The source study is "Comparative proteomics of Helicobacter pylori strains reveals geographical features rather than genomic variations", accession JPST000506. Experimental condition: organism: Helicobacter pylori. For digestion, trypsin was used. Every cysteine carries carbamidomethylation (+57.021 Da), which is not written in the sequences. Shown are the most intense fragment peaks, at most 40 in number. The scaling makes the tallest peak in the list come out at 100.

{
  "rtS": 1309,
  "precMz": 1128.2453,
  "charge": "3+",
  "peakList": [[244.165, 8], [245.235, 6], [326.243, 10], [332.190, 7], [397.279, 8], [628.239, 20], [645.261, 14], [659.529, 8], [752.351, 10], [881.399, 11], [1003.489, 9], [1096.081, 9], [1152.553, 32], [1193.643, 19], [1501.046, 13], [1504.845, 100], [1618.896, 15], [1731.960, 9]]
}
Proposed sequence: DGMNNLVTITFSQTEINPTIADEIFVFKPK
Reliability: 0.60
Neutral mass: 3381.714 Da
Fragment matches: y2 = 244.165 | b6-NH3 = 628.239 | b6 = 645.261 | y10 = 1193.643 | y13 = 1504.845 | y14 = 1618.896 | y15 = 1731.960